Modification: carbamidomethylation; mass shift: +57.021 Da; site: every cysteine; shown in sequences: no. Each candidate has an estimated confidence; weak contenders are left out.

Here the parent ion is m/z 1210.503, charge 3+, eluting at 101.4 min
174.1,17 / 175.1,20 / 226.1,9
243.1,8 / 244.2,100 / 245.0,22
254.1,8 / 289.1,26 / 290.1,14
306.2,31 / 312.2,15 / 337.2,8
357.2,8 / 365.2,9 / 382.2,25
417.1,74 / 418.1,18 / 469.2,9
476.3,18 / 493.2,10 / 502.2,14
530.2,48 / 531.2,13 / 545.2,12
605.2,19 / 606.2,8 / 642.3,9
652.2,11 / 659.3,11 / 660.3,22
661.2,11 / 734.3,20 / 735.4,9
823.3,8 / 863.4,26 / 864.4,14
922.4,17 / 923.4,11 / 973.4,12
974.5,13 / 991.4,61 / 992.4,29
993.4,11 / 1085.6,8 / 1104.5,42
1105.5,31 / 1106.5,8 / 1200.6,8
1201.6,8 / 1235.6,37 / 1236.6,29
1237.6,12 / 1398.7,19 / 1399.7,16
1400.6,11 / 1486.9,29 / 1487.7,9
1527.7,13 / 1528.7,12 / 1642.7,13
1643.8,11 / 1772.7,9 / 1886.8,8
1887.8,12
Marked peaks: y1 +R (175.1); y3 +WD (476.3); y4 +E (605.2); y5 +E (734.3); y6 +E (863.4); y7 +Q (991.4); y8 +I (1104.5); y9 +M (1235.6); y10 +Y (1398.7); y11 +E (1527.7); y12 +D (1642.7); y14 +DE (1886.8); b5 (660.3); y7-H2O (973.4); y7-NH3 (974.5); b5-H2O (642.3); y2 or b2 (290.1); y4 isotope (606.2); b5 isotope (661.2); y5 isotope (735.4); y6 isotope (864.4); y7 isotope (992.4); y8 isotope (1105.5); y9 isotope (1236.6); y10 isotope (1399.7); y11 isotope (1528.7); y12 isotope (1643.8); y14 isotope (1887.8)
Sequence: [Formyl]-M[Oxidation]NQIEPGVQYNYVYDEDEYMIQEEEWDR
Match probability: 45%
Alternatives: something else (55%)

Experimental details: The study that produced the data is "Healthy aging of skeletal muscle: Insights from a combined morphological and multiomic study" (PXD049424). Species: Homo sapiens. Conditions of this sample: material: skeletal muscle biopsy; clinical group: healthy (no neuromuscular disorder); extract: whole tissue protein lysate, tryptic digest. Proteolytic enzyme: trypsin. Acquisition details: instrument Orbitrap Fusion Lumos, fragmentation HCD. The fragment scans are low resolution (about ±0.5 m/z).